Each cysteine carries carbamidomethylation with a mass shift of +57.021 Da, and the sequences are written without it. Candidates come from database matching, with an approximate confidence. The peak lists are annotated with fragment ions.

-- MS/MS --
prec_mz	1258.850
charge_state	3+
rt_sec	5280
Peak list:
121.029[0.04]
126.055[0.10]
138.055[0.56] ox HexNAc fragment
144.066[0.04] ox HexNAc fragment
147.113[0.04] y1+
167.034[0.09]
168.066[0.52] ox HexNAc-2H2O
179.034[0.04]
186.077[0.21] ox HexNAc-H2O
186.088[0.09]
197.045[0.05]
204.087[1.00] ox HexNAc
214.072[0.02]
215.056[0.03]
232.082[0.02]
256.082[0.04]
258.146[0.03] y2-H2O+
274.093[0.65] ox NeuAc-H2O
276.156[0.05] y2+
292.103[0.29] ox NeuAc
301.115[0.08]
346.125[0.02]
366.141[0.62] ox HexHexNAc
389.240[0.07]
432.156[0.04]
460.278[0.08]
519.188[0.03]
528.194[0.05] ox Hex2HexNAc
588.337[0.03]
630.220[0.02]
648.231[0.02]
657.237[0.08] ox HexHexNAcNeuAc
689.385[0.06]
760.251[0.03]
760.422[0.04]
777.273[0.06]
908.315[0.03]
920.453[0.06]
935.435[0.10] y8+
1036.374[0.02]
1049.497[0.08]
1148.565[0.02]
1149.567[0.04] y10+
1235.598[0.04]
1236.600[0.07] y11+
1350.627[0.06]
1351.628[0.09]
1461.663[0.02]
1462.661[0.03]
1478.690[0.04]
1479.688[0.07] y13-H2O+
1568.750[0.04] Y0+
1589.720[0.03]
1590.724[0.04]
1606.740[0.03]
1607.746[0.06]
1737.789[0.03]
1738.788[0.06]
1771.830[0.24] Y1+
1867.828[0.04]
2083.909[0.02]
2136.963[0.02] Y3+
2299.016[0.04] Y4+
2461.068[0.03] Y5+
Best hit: AFN[Glycan:HexNAc4Hex5NeuAc2]STLPTMAQMEK with an M+1 precursor
Confidence in the match: 90%
Intensity explained: 71%
Bonds covered: 5 of 13
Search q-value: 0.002
Source protein: CD44 antigen (CD44, P16070)
Position in protein: 55-68
Observed mass: 3773.528 Da (M+1 peak)
Order not shown by the fragments: A1-N3, T5-L6, P7-M12

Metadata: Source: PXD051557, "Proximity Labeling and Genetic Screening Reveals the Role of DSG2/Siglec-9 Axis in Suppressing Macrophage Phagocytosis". Taxonomy: Homo sapiens. Experimental condition: strain: A375 melanoma cell line; material: cells; extract: streptavidin enrichment of biotinylated proteins. The peptides result from digestion with trypsin. Recorded with HCD fragmentation (instrument: Q Exactive).